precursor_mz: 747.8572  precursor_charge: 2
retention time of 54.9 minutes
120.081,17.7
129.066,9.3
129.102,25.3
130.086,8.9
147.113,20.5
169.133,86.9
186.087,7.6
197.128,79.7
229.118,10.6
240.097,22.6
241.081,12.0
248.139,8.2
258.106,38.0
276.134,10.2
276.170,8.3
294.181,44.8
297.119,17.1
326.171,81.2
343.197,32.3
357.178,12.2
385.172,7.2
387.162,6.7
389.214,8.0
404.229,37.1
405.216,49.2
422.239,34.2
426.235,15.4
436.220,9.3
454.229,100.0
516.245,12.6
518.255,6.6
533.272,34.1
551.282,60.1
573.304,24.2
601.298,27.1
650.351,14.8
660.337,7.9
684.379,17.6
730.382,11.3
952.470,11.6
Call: EGQEVSFSIENGAK, probability 0.55 or EQGEVSFSIENGAK, probability 0.35
Assignments, taking the likeliest candidate: imm. F = 120.081; y1-H2O = 129.102; y1-NH3 = 130.086; y1 = 147.113; b3-H2O = 297.119; y4 = 389.214; y5 = 518.255; y9 = 952.470

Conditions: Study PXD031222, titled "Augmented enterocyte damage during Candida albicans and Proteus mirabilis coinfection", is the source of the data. The study's record names Candida albicans and Proteus mirabilis HI4320. The digest was prepared with trypsin. The instrument used was Q Exactive HF.